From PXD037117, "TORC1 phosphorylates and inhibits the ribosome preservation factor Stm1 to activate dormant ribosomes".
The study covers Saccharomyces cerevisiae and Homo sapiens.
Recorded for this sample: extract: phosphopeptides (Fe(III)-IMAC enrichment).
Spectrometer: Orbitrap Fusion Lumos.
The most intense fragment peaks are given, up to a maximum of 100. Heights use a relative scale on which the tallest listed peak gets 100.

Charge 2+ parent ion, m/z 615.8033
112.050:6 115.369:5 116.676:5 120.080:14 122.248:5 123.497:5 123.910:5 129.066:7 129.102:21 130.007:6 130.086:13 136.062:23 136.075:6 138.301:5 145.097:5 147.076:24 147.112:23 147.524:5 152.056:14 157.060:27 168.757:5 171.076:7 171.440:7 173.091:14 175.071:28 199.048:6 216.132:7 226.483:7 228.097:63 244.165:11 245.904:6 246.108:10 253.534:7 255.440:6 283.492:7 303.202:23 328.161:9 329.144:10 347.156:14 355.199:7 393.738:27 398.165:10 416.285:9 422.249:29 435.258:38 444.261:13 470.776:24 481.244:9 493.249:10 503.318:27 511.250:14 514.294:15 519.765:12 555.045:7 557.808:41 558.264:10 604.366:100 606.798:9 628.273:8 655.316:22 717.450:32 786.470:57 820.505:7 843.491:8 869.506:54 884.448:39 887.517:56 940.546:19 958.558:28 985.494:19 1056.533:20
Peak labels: 147.112: y1 +K, 303.202: y3 +GV, 416.285: y4 +L, 503.318: y5 +S, 604.366: y6 +T, 717.450: y7 +I, 884.448: y8 +S(+79.97), 985.494: y9 +T, 493.249: y9++, 1056.533: y10 +A, 175.071: b2 +SS, 246.108: b3 +A, 347.156: b4 +T, 129.102: y1-H2O, 130.086: y1-NH3, 786.470: y8-H3PO4, 393.738: y8-H3PO4++, 887.517: y9-H3PO4, 444.261: y9-H3PO4++, 958.558: y10-H3PO4, 519.765: y10-H2O++, 157.060: b2-H2O, 228.097: b3-H2O, 329.144: b4-H2O, 147.076: a2, 606.798: precursor-H2O++, 145.097: AT-CO internal, 173.091: AT internal
Assignment: SSATS(+79.97)ITSLGVK - firm
Precursor mass error: +1.3 ppm; Share of listed intensity explained: 59%; Measured neutral mass: 1229.592 Da; Stretches of unproven order: G10-V11